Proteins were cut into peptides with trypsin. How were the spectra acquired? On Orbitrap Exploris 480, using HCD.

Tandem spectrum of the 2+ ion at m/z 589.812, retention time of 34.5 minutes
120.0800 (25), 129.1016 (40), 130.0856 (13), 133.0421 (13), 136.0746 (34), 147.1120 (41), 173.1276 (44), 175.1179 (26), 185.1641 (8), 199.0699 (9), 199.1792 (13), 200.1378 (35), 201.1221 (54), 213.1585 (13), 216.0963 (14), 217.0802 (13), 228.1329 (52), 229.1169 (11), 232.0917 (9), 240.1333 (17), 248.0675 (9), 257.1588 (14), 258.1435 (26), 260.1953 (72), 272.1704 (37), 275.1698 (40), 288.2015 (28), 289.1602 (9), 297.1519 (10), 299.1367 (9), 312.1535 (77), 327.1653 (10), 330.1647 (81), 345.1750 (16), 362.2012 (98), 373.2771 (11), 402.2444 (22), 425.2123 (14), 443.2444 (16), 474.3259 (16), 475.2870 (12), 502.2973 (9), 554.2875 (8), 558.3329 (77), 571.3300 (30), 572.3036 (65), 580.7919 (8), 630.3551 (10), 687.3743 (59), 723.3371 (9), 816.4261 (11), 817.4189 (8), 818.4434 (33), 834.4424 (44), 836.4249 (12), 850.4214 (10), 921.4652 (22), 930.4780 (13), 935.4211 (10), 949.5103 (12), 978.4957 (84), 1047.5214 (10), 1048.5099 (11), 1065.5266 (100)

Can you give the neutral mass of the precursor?
Evaluating 2 × (m/z − 1.00728) gives 1177.609 Da.

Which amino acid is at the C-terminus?
Arginine, i.e. R.

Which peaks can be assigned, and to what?
175.12 [y1], 289.16 [y2], 402.24 [y3], 558.33 [y5], 687.37 [y6], 834.44 [y7], 921.47 [y8], 978.50 [y9], 1065.53 [y10], 201.12 [b2], 258.14 [b3], 345.18 [b4], 816.43 [y7-H2O], 817.42 [y7-NH3], 1047.52 [y10-H2O], 1048.51 [y10-NH3], 240.13 [b3-H2O], 327.17 [b4-H2O], 173.13 [a2], 232.09 [internal SGS], 120.08 [imm(F)]

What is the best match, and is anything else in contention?
ISGSFEGVINR
Conf.: high, 99%